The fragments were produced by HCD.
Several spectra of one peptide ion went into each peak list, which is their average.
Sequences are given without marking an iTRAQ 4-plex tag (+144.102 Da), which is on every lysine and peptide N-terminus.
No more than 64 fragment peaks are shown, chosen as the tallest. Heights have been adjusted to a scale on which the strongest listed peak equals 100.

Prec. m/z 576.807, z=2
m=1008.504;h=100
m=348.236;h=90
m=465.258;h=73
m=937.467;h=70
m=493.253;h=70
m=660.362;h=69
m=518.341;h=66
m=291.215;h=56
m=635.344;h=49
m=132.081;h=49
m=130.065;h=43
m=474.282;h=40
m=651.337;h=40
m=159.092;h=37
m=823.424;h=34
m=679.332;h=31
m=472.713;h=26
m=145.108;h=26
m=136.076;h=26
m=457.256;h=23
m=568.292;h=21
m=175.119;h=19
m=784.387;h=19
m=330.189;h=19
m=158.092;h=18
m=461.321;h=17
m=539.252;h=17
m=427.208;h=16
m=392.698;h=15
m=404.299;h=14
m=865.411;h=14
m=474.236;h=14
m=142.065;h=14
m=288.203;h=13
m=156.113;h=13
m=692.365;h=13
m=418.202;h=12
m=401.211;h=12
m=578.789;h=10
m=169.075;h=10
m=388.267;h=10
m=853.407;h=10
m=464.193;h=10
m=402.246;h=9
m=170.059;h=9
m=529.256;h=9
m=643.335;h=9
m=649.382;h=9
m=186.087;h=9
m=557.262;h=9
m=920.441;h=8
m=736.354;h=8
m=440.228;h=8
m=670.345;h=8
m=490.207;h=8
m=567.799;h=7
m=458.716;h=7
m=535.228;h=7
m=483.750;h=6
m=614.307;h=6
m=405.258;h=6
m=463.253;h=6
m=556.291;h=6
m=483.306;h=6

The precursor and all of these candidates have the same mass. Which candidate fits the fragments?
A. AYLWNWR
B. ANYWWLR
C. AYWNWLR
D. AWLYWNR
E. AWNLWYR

ANYWWLR, labeled B. The b and y ion matches total 2 for A, 10 for B, 6 for C, 2 for D and 2 for E.

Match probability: 0.99
Assigned peaks:
* 136.076 = Y immonium
* 145.108 = whole tag
* 158.092 = y(1)-NH3
* 159.092 = W immonium
* 175.119 = y(1)
* 288.203 = y(2)
* 330.189 = b(2)
* 457.256 = y(3)-NH3
* 464.193 = int. NYW
* 465.258 = a(3)
* 474.282 = y(3)
* 493.253 = b(3)
* 567.799 = precursor-H2O^2+
* 568.292 = precursor-NH3^2+
* 643.335 = y(4)-NH3
* 651.337 = a(4)
* 660.362 = y(4)
* 679.332 = b(4)
* 823.424 = y(5)
* 865.411 = b(5)
* 920.441 = y(6)-NH3
* 937.467 = y(6)